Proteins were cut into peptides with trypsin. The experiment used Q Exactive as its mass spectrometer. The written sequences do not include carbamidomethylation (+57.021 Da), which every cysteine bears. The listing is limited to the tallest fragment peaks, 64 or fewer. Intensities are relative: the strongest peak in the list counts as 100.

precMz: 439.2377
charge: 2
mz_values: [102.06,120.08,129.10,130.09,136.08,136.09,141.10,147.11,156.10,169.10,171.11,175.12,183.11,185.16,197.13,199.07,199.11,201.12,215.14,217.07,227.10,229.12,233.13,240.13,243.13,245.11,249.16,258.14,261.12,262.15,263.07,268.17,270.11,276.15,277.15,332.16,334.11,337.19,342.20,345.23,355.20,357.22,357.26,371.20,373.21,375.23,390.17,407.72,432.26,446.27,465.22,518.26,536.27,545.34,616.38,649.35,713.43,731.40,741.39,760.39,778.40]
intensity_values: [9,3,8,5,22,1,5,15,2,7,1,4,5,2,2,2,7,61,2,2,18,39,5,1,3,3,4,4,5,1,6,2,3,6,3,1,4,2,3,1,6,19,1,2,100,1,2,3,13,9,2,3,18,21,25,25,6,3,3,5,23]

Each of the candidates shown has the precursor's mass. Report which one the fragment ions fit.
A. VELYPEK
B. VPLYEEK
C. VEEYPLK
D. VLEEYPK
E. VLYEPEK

A, VELYPEK. Matched ions (b and y): 8 for A, 4 for B, 4 for C, 4 for D and 4 for E.

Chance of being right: 0.99
Peak assignments: y_1+ (147.11), y_2+ (276.15), y_3+ (373.21), y_4+ (536.27), y_5+ (649.35), y_6+ (778.40), b_2+ (229.12), b_3+ (342.20), y_1-H2O+ (129.10), y_1-NH3+ (130.09), y_2-H2O+ (258.14), y_3-H2O+ (355.20), y_4-H2O+ (518.26), y_6-H2O+ (760.39), a_2+ (201.12), internal-PE-CO (199.11), internal-EL-CO (215.14), internal-PE (227.10), internal-YP-CO (233.13), internal-EL (243.13), internal-LY-CO (249.16), internal-YP (261.12), internal-LY (277.15), internal-YPE (390.17), Imm-E (102.06), Imm-Y (136.08)